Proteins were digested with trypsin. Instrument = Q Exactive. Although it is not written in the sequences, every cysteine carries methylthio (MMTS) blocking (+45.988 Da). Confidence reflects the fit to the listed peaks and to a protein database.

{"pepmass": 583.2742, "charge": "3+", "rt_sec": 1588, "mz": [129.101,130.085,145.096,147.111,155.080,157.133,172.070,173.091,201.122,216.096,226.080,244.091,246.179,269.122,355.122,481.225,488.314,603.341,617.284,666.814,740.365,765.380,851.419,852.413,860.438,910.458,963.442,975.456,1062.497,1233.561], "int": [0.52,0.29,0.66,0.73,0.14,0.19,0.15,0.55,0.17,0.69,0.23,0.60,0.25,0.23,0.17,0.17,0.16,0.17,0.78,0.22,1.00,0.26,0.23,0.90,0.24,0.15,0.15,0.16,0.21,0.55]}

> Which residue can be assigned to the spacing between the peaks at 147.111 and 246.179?
Peak-to-peak difference 99.068; matches valine (V), residue mass 99.068.

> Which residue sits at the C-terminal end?
Residue: lysine (K).

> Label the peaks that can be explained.
y1-H2O 129.101
y1-NH3 130.085
a2 145.096
y1 147.111
b2-H2O 155.080
internal-GN 172.070
b2 173.091
internal-TN 216.096
internal-NE-H2O 226.080
internal-NE 244.091
y2 246.179
b3-H2O 269.122
y4 488.314
y5 603.341
y11++ 617.284
y12++ 666.814
y7 860.438
y8 975.456
y9 1062.497
y11 1233.561

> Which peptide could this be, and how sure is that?
ATNEVGNSDEQDNKVK (99%)

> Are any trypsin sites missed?
Missed cleavage count: 1; located after K14.

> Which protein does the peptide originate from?
Protein MON2 (MON2, P48563), residues 801 to 816.

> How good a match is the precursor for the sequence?
Referenced to the computed m/z of 583.2746, the error is -0.7 ppm.

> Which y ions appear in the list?
y1, y2, y4, y5, y7, y8, y9, y11 and y12.